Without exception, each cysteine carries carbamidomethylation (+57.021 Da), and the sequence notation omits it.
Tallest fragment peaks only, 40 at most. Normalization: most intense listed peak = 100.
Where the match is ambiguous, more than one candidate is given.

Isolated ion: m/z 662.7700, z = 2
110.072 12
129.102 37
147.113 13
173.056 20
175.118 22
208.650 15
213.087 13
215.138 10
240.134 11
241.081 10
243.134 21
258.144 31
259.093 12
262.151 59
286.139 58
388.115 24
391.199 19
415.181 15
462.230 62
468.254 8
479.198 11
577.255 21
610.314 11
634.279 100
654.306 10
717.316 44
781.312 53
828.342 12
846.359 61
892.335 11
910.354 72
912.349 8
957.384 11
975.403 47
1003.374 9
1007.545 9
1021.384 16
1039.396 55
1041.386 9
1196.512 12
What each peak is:
y1 +R: 175.12
y2 +S: 262.15
y4 +AE: 462.23
y5 +D: 577.26
y6 +G: 634.28
y7 +M(+15.99): 781.31
y8 +E: 910.35
y9 +E: 1039.40
b2 +DG: 173.06
b3 +L: 286.14
b4 +E: 415.18
y7-CH4SO: 717.32
y8-CH4SO: 846.36
y8-H2O: 892.34
y9-CH4SO: 975.40
y9-H2O: 1021.38
a3: 258.14
internal LE-CO: 215.14
internal EE-H2O: 241.08
internal LE: 243.13
internal EE: 259.09
Top hit: DGLEEM(+15.99)GDAESR
ID confidence: secure
Next best: none found
Formula: C50H81N15O25S | Calculated monoisotopic mass: 1323.5249 Da | Precursor mass error: +0.4 ppm | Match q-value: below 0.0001 | Organism: Amycolatopsis mediterranei

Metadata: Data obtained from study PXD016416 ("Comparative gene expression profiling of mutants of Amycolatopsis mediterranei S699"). The material is from Amycolatopsis mediterranei S699. The sample: material: cells. Peptides were produced with trypsin as the protease. MS/MS acquired on Q Exactive.